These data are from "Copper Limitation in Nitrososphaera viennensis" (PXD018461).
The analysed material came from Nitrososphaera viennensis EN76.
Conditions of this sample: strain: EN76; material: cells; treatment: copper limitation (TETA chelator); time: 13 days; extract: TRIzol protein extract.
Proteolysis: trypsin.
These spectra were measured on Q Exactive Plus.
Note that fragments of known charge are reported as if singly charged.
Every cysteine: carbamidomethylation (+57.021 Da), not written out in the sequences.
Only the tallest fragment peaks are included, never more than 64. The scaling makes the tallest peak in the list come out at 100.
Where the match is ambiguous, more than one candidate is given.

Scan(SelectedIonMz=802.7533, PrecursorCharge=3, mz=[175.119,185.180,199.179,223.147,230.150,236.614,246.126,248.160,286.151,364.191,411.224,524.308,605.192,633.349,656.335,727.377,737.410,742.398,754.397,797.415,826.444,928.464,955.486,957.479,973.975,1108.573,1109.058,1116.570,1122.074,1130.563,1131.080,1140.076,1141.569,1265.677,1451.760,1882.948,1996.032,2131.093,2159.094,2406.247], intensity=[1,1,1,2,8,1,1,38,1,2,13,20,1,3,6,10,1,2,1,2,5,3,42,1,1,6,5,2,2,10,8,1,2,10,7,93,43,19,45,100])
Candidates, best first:
1. RELQEAVEWPLRYPDLYTK (very high)
Modified residues: none; Elemental formula: C111H168N28O32; Monoisotopic mass: 2405.2379 Da; Precursor error: +0.1 ppm; Explained intensity: 92%; Backbone bonds with an ion: 11 of 18; From protein: AAA family ATPase, CDC48 subfamily protein (cdc48-6, A0A060HU21); Species: Nitrososphaera viennensis; Order taken from the database: R1-E2, L3-E5, P10-R12, Y13-D15
Ions assigned: 230.150 y2-H2O+ | 248.160 y2+ | 286.151 b2+ | 364.191 b6++ | 411.224 y3+ | 524.308 y4+ | 633.349 y10++ | 656.335 b5+ | 727.377 b6+ | 754.397 b12++ | 826.444 b7+ | 955.486 b8+ | 1116.570 y18-H2O++ | 1122.074 b18-NH3++ | 1130.563 b18++ | 1141.569 b9+ | 1265.677 y10+ | 1451.760 y11+ | 1882.948 b15+ | 1996.032 b16+ | 2131.093 a17+ | 2159.094 b17+ | 2406.247 parent+